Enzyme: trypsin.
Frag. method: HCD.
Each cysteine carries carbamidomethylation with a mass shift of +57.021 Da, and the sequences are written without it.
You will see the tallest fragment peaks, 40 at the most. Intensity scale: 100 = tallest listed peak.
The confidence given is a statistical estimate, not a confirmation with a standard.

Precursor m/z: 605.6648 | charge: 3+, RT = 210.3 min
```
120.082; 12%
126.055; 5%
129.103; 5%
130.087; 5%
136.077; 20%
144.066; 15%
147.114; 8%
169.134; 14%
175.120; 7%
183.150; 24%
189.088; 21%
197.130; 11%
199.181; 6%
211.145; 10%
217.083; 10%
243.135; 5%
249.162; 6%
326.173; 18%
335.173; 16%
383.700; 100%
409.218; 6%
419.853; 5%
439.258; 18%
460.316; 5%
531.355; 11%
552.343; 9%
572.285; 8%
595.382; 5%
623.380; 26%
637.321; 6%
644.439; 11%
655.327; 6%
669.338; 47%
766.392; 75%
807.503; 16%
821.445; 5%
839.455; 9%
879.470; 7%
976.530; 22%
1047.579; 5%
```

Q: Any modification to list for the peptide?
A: Nope.

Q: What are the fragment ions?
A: imm. F 120.082, imm. Y 136.077, int(PV-CO) 169.134, y(1) 175.120, int(PL-CO) 183.150, a(2) 189.088, int(PV) 197.130, int(PL) 211.145, b(2) 217.083, int(EL) 243.135, int(PVE) 326.173, y(5)²⁺ 335.173, y(6)²⁺ 383.700, y(3) 409.218, int(PVEL) 439.258, int(PVELL) 552.343, y(4) 572.285, int(PVELLA) 623.380, b(6)-H2O 637.321, b(6) 655.327, y(5) 669.338, y(6) 766.392, b(8)-H2O 821.445, b(8) 839.455, y(7) 879.470, y(8) 976.530

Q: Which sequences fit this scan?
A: DTPVELLAPLPPYFSR (99%)

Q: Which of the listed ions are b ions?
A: b2, b6 and b8.

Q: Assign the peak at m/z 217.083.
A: The ion b(2) gives the peak at m/z 217.083; it corresponds to the first 2 residues (DT), charge 1+.

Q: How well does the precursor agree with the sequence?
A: Since the calculated m/z is 605.6611, the error works out to +6.1 ppm.